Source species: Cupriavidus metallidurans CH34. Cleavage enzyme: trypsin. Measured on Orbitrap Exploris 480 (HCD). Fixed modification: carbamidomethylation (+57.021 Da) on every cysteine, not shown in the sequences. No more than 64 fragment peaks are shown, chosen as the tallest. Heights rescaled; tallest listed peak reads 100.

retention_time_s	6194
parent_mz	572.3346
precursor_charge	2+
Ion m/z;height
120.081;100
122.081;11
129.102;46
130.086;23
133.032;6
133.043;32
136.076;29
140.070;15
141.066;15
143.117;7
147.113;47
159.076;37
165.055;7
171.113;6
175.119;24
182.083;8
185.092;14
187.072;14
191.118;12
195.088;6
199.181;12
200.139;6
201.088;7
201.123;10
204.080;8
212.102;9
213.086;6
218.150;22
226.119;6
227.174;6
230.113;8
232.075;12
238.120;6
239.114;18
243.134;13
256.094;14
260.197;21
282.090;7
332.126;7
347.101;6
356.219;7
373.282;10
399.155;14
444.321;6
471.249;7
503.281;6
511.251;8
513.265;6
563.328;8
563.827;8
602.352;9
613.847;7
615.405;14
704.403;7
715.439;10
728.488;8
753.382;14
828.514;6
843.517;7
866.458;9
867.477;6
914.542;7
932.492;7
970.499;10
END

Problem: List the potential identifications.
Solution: QTADLIELIK
Conf.: almost certain

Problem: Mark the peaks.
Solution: 147.113 y1, 129.102 y1-H2O, 130.086 y1-NH3, 260.197 y2, 399.155 b4-NH3, 615.405 y5, 753.382 b7-H2O, 373.282 y3, 866.458 b8-H2O, 212.102 b2-H2O, 230.113 b2, 563.827 parent-NH3++, 563.328 parent-H2O++, 511.251 b5-H2O, 728.488 y6, 843.517 y7, 914.542 y8, 356.219 internal LIE, 213.086 b2-NH3
Probably mixed in: DACAAFGGHIIVGLDAK [z=3] - 187.072 b2, 218.150 y2, 347.101 b3, 503.281 y5, 602.352 y6, 828.514 y8